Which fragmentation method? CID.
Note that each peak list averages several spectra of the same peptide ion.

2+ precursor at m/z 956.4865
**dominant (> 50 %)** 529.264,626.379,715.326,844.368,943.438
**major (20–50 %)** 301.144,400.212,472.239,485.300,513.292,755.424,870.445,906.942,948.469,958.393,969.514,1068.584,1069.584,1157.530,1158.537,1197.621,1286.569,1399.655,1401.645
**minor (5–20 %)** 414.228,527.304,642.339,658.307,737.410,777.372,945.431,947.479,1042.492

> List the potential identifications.
- VGSGVILEDVVEGEGPEAR	high

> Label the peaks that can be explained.
301.14 (b(4)), 400.21 (b(5)), 472.24 (y(4)), 485.30 (a(6)), 513.29 (b(6)), 529.26 (y(5)), 626.38 (b(7)), 658.31 (y(6)), 715.33 (y(7)), 737.41 (b(8)-H2O), 755.42 (b(8)), 844.37 (y(8)), 870.45 (b(9)), 906.94 (y(18)++), 943.44 (y(9)), 947.48 (prec-H2O++), 969.51 (b(10)), 1042.49 (y(10)), 1068.58 (b(11)), 1069.58 (b(11) iso1), 1157.53 (y(11)), 1158.54 (y(11) iso1), 1197.62 (b(12)), 1286.57 (y(12)), 1399.66 (y(13))

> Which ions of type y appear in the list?
y4, y5, y6, y7, y8, y9, y10, y11, y12, y13 and y18.

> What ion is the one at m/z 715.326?
m/z 715.326 is labelled y(7), which refers to the last 7 residues (GEGPEAR), charge 1+.